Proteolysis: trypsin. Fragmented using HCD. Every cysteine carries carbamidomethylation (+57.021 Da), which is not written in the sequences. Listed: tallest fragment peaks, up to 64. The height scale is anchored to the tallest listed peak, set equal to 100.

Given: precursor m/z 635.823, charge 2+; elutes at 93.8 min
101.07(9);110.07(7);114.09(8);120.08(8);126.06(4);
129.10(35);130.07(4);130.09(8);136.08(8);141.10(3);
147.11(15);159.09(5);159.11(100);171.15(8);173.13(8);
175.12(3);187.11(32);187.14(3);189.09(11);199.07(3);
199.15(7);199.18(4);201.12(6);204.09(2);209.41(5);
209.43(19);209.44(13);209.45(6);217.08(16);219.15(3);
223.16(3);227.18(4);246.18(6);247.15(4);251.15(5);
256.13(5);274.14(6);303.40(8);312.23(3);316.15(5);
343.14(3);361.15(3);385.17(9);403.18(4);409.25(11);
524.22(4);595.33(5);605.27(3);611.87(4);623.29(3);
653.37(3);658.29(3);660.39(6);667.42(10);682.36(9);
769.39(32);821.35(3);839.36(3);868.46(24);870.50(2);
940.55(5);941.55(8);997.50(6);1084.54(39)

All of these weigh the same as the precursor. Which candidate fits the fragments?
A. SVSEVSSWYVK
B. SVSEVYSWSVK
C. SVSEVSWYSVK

A - SVSEVSSWYVK. b and y ions matched in the spectrum: 12 for A, 9 for B and 10 for C.

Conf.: 99%
Labelled peaks:
mz,ion
147.11,y1+
246.18,y2+
409.25,y3+
595.33,y4+
682.36,y5+
769.39,y6+
868.46,y7+
997.50,y8+
1084.54,y9+
187.11,b2+
274.14,b3+
403.18,b4+
129.10,y1-H2O+
130.09,y1-NH3+
256.13,b3-H2O+
385.17,b4-H2O+
159.11,a2+
189.09,int(SE-CO)
199.07,int(SE-H2O)
217.08,int(SE)
316.15,int(VSE)
343.14,int(SSW-H2O)
361.15,int(SSW)
524.22,int(SSWY)
136.08,immonium Y
159.09,immonium W